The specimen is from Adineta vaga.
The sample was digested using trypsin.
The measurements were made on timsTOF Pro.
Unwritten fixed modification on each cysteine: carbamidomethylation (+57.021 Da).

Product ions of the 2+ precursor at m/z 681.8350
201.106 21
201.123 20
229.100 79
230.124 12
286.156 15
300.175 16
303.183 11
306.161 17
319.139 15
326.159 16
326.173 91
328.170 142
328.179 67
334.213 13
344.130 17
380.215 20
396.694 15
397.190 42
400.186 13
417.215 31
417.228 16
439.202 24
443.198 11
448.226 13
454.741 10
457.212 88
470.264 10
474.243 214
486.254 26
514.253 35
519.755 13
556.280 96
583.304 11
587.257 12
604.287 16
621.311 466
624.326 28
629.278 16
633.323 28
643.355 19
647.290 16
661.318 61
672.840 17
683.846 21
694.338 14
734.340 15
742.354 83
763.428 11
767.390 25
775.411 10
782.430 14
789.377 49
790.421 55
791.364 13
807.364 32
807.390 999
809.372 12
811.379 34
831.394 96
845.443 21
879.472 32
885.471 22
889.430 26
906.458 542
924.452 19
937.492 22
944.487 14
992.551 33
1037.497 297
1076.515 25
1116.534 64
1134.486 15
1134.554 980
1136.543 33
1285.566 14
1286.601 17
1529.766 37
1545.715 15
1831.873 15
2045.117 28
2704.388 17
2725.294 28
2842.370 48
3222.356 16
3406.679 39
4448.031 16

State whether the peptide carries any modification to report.
No modification to report.

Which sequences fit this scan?
DLPMVWFGNQR
Match confidence: 0.99
Alternative assignments: n/a

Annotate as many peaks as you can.
PM-CO internal = 201.106; a2 = 201.123; PM internal = 229.100; VW internal = 286.156; FGN internal = 319.139; b3 = 326.173; PMV internal = 328.170; b4-H2O = 439.202; b4 = 457.212; y4 = 474.243; PMVW internal = 514.253; b5 = 556.280; y5-NH3 = 604.287; y5 = 621.311; y10++ = 624.326; PMVWF internal = 661.318; b6 = 742.354; y6 = 807.390; b7 = 889.430; y7 = 906.458; y8 = 1037.497; y9 = 1134.554

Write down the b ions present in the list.
b3, b4, b5, b6 and b7.

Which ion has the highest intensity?
m/z 807.390 is labelled y6, which refers to the last 6 residues (WFGNQR), charge 1+.